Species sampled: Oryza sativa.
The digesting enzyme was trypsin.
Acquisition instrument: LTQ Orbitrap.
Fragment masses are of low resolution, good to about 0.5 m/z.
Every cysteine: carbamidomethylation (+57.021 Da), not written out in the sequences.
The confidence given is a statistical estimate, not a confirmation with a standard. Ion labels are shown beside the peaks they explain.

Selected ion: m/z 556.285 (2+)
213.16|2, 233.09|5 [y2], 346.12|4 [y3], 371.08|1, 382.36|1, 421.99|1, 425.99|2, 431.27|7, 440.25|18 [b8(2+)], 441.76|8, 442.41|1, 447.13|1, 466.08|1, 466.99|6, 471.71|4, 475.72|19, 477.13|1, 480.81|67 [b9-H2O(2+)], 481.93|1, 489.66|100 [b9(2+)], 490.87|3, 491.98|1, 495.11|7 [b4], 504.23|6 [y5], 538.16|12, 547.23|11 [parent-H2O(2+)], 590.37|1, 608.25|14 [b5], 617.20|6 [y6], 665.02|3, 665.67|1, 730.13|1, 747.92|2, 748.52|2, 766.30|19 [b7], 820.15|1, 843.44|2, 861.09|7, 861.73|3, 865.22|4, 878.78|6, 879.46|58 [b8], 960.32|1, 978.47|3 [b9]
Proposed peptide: EHDILGTLVD
Assignment confidence: 99%
PTMs: none; Molecular formula: C48H78N12O18; Theoretical neutral mass: 1110.5557 Da; Backbone bonds with an ion: 5 of 9; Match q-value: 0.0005; Protein: Protein groES (P0524G08.116, A3BMP5); Position in protein: 89-98; Precursor neutral mass: 1110.555 Da